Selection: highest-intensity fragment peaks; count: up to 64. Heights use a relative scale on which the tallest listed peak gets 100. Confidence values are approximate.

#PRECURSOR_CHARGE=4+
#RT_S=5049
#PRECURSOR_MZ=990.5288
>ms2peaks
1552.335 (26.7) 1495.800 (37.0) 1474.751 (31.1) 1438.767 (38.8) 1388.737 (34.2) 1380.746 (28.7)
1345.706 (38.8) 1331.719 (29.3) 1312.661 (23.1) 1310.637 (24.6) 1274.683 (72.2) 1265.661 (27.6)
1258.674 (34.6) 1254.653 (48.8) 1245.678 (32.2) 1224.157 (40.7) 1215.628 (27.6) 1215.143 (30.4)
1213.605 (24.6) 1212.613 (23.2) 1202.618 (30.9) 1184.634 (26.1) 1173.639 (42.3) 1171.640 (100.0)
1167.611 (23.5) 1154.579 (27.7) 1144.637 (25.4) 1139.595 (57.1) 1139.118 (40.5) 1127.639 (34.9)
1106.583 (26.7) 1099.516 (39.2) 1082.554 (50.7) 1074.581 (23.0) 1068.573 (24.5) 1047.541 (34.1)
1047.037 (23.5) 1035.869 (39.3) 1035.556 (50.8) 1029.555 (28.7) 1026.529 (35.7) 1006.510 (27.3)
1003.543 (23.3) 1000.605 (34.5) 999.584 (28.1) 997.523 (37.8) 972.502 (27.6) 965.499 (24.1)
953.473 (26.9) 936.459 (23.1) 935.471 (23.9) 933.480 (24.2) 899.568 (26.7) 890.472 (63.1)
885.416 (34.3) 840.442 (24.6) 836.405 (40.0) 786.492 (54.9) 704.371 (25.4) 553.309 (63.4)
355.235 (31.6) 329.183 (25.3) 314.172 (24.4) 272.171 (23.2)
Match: LLQSSNNVLNTNLTGLLAYDKTFGEDHTIGLLAGVTR
How sure: fairly high
Theoretical neutral mass: 3958.0800 Da
Error: +1.5 ppm
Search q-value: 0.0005
Observed mass: 3958.086 Da
Order not fixed by the main ion series: L1-Q3, S4-V8, N10-T11, N12-L13, G15-L16, D20-F23, G24-H27, G30-R37
Peak annotations:
786.492: y8
899.568: y9
1000.605: y10
1438.767: y14
965.499: y18++
1047.037: y19++
1082.554: y20++
1139.118: y21++
1224.157: y23++
1274.683: y24++
1495.800: y28++
997.523: y28+++
1552.335: y29++
355.235: b3
1184.634: b11
1215.143: y23-H2O++
1215.628: y23-NH3++
1265.661: y24-H2O++
1167.611: b11-NH3
1345.706: b25-NH3++
329.183: int LQS
1047.541: y19++ isotope

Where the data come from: Sample from Maribacter sp. MAR_2009_72. Conditions of this sample: strain: MAR_2009_72 (DSM 29384); material: cells; medium: HaHa_100V with 0.3 g/L casamino acids; treatment: galactose; dose: 2 g/L; time: harvest at OD600 0.25. The proteins had been digested by trypsin. Instrument and fragmentation method: Q Exactive HF, HCD.